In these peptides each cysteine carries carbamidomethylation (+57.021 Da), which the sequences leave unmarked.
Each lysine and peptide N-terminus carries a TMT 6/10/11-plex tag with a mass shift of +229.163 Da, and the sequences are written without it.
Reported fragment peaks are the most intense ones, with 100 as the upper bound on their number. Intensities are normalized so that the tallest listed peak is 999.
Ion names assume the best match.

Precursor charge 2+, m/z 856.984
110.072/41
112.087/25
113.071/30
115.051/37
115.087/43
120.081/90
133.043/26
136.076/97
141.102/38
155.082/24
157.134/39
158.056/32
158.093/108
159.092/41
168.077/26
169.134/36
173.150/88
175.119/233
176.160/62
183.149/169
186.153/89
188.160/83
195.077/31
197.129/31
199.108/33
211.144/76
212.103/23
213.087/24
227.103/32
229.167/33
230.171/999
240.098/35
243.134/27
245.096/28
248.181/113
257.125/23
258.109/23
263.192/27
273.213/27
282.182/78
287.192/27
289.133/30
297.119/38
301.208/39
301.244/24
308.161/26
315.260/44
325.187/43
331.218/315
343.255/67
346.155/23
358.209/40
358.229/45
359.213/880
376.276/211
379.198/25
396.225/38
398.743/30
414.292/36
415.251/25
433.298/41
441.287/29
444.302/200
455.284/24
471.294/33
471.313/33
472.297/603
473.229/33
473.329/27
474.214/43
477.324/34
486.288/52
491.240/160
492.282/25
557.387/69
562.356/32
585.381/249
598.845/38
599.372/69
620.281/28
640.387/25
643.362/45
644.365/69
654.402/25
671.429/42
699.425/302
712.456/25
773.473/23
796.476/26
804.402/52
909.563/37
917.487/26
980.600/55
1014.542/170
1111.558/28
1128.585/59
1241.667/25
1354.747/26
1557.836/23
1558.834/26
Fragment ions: y1 = 175.119; y4 = 491.240; y5 = 620.281; y7 = 804.402; y8 = 917.487; y9 = 1014.542; y10 = 1128.585; y11 = 1241.667; y12 = 1354.747; b1 = 359.213; b2 = 472.297; b3 = 585.381; b4 = 699.425; b5 = 796.476; b6 = 909.563; b7 = 980.600; y1-NH3 = 158.093; y2-NH3 = 289.133; y3-NH3 = 346.155; y4-H2O = 473.229; y4-NH3 = 474.214; y10-NH3 = 1111.558; a1 = 331.218; a2 = 444.302; a3 = 557.387; a4 = 671.429; internal-PI-CO = 183.149; internal-PI = 211.144; internal-NP = 212.103; internal-EQ-H2O = 240.098; internal-IE = 243.134; internal-EQ = 258.109; internal-PIA = 282.182; internal-INP = 325.187; internal-NPIA = 396.225; immonium R-NH3 = 112.087; cleaved tag = 230.171
Top hit: ELINPIAIEQGMR
Confidence: 99%
Molecular formula: C72[13C]4H130N19[15N]O22S; Theoretical neutral mass: 1711.9494 Da; Explained intensity: 66%; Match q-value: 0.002; From protein: Elongation factor Tu, chloroplastic (tufA, Q4G342); Protein's organism: Emiliania huxleyi; Measured neutral mass: 1711.953 Da

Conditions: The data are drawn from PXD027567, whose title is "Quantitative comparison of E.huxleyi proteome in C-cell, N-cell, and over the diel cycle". Species: Emiliania huxleyi. Proteolysis: trypsin. Instrument used: Q Exactive HF. Fragmentation used: HCD.